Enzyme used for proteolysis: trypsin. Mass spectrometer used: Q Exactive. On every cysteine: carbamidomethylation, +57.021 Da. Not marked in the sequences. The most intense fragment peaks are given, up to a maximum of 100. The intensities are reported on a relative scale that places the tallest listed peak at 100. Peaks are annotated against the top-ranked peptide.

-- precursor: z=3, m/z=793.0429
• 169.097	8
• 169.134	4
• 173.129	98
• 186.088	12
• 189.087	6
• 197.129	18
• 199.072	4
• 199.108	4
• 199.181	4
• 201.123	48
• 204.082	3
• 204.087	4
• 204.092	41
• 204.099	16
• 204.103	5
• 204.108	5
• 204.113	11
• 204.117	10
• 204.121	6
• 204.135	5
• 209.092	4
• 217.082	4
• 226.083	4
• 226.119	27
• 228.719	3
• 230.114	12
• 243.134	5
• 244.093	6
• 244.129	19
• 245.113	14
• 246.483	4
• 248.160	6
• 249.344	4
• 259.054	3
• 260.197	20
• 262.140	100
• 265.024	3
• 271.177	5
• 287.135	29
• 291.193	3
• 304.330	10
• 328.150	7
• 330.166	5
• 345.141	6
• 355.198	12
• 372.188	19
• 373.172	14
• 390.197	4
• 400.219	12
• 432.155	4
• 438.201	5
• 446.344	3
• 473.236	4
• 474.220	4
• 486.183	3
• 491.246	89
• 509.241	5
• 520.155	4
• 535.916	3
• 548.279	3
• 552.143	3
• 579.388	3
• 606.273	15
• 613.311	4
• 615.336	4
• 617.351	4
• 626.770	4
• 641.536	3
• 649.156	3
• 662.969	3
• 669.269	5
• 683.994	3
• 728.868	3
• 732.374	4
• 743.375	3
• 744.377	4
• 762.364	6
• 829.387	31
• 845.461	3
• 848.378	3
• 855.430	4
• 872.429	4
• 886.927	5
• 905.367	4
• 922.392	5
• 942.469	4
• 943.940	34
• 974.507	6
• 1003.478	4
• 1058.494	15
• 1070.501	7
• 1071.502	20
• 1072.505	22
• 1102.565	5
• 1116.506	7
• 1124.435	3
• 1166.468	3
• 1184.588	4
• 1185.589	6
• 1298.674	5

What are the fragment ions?
262.140 y2; 390.197 y3; 491.246 y4; 606.273 y5; 762.364 y7; 922.392 y8; 1166.468 y10; 201.123 b2; 330.166 b3; 829.387 b7; 942.469 b8; 943.940 b16++; 1058.494 b18++; 244.129 y2-H2O; 245.113 y2-NH3; 372.188 y3-H2O; 373.172 y3-NH3; 473.236 y4-H2O; 474.220 y4-NH3; 905.367 y8-NH3; 173.129 a2; 189.087 internal DT-CO; 199.072 internal DT-H2O; 217.082 internal DT; 230.114 internal TQ; 243.134 internal LE; 244.093 internal QD; 345.141 internal DTQ; 432.155 internal CGVD; 613.311 internal PMRDL

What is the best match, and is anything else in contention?
SLEPMRDLIRDECGVDTQDK
ID confidence: 0.99

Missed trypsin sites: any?
The missed-cleavage count is 2, with no cut after R6 and R10.

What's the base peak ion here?
At m/z 262.140 the ion is y2, which denotes the last 2 residues (DK), charge 1+.

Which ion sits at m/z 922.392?
mz=922.392; ion=y8; description=the last 8 residues (CGVDTQDK), charge 1+